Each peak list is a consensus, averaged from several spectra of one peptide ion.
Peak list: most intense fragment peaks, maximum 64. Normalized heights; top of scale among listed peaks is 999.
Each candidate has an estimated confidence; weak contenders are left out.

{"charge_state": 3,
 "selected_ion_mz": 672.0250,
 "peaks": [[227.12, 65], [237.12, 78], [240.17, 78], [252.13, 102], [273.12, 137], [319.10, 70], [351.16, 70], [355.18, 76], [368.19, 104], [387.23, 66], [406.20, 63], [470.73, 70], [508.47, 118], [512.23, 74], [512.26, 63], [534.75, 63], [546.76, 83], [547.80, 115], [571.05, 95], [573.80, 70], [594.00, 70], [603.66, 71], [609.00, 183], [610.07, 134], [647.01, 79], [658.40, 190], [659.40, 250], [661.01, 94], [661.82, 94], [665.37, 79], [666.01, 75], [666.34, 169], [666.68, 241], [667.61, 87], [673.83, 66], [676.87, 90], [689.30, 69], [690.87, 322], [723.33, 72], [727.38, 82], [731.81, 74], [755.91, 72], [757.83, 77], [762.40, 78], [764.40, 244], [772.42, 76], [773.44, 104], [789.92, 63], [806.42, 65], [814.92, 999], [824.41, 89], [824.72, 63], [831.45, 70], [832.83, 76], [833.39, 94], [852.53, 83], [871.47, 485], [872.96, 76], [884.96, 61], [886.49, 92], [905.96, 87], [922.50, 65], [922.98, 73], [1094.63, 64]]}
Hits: {"GNTITFGTQHALDPLTTVK": "very strong, 99%"}
Monoisotopic mass: 2013.0531 Da
Explained intensity: 49%
Backbone bonds with an ion: 10 of 18
Stretches of unproven order: G1-T3, G7-Q9, H10-A11, L15-T17, V18-K19
Identified fragments: 814.92 y15^2+ | 871.47 y16^2+ | 690.87 y13^2+ | 764.40 y14^2+ | 666.68 precursor-NH3^3+ isotope | 658.40 y6 | 666.34 precursor-NH3^3+ | 273.12 b3 | 547.80 y10^2+ | 368.19 b4-H2O | 773.44 y7 | 886.49 y8 | 727.38 b14^2+ | 666.01 precursor-H2O^3+ | 755.91 y14-NH3^2+ | 387.23 y7^2+ | 806.42 y15-NH3^2+ | 1094.63 y10 | 884.96 b17^2+

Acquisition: The sample under study is from Zea mays. The fragmentation method was CID.